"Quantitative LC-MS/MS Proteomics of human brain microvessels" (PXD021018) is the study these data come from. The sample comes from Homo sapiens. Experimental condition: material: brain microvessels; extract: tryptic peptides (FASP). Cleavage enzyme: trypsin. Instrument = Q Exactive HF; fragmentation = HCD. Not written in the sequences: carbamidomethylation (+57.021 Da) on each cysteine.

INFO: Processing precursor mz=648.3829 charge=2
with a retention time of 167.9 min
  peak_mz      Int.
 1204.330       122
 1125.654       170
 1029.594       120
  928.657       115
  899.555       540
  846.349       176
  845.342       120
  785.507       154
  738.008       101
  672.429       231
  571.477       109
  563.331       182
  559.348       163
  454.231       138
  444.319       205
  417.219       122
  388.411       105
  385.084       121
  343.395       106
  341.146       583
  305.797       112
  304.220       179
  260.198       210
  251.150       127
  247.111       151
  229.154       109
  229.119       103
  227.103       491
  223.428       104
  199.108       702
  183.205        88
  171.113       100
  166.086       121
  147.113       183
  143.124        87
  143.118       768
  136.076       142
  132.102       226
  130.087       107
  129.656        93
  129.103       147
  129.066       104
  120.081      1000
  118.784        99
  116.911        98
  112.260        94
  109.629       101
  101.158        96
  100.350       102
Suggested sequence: GIPENLIDALLK
Assignment confidence: 0.99
Mods: none | Theoretical neutral mass: 1294.7497 Da | Precursor mass error: +1.2 ppm | Intensity explained: 40% | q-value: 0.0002 | Protein match: Succinyl-CoA:3-ketoacid coenzyme A transferase 1, mitochondrial (OXCT1, P55809) | Residues: 68-79 | Precursor neutral mass: 1294.751 Da | Specificity: one end was not made by the enzyme | Stretches of unproven order: G1-I2, P3-E4, A9-L10
Identified fragments: 129.103 (y1-H2O+) | 130.087 (y1-NH3+) | 143.118 (a2+) | 147.113 (y1+) | 171.113 (b2+) | 260.198 (y2+) | 341.146 (int PEN) | 444.319 (y4+) | 454.231 (int IPEN) | 559.348 (y5+) | 563.331 (y10++) | 672.429 (y6+) | 785.507 (y7+) | 899.555 (y8+) | 1125.654 (y10+)